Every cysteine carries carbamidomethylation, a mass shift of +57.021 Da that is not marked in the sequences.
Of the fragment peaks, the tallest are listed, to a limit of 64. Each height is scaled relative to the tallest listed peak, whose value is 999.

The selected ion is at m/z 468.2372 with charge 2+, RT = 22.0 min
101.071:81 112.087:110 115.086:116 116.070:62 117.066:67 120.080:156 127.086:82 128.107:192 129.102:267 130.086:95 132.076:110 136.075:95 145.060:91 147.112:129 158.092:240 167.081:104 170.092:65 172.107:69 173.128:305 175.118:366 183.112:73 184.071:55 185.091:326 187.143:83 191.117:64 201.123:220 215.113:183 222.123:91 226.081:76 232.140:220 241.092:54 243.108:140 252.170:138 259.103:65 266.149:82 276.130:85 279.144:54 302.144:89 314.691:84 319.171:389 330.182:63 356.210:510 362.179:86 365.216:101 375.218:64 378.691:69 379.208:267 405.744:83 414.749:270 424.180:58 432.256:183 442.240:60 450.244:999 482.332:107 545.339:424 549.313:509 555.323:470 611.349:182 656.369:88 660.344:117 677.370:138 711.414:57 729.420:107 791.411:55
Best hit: GSNQVAFGR
Confidence: near certain, 99%
Lower-ranked matches: n/a
Chemical formula: C39H62N14O13 | Precursor mass error: -2.4 ppm | Explained intensity: 36%
What each peak is:
101.071  imm Q
112.087  imm R-17
117.066  a2
120.080  imm F
145.060  b2
158.092  y1-17
175.118  y1
215.113  y2-17
232.140  y2
241.092  b3-18
259.103  b3
362.179  y3-17
379.208  y3
450.244  y4
549.313  y5
660.344  y6-17
677.370  y6
791.411  y7

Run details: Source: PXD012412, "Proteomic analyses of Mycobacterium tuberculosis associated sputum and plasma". The study's record names Mycobacterium tuberculosis and Homo sapiens. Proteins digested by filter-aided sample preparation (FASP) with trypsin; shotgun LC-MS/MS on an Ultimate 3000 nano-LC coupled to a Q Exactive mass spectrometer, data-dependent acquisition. The sample: extract: FASP tryptic digest. The digestion used trypsin. Precursors were fragmented using HCD; instrument: Q Exactive.